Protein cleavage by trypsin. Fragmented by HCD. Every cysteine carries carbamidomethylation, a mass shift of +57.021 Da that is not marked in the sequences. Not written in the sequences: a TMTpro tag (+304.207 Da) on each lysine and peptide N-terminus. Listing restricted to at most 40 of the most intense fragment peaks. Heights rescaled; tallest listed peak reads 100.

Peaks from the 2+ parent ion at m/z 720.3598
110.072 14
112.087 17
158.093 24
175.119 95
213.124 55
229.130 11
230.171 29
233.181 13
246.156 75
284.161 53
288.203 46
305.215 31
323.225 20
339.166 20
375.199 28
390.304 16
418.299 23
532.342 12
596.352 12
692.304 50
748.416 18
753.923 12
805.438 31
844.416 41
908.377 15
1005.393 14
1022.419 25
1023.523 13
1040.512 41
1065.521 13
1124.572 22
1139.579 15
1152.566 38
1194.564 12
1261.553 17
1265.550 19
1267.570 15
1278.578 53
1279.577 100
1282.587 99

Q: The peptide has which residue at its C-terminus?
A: Arginine (R).

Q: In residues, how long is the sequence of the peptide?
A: 10 amino acid residues.

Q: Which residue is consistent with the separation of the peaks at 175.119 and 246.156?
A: Gap: 71.037 | Match: alanine (A) | Residue mass: 71.037

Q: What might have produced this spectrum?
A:
1) LNSEGMEEAR, probability 99%

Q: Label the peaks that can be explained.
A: Imm-R-17 (112.087) | y1-17 (158.093) | y1 (175.119) | y2-17 (229.130) | y2 (246.156) | whole tag (305.215) | y3 (375.199) | a1 (390.304) | b1 (418.299) | b2 (532.342) | y6 (692.304) | b4 (748.416) | b5 (805.438) | y8 (908.377) | y9-17 (1005.393) | y9 (1022.419) | b7 (1065.521) | b8 (1194.564)

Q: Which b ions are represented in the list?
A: b1, b2, b4, b5, b7 and b8.

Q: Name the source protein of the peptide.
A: Bisphosphoglycerate mutase (BPGM, P07738, Homo sapiens), residues 30 to 39.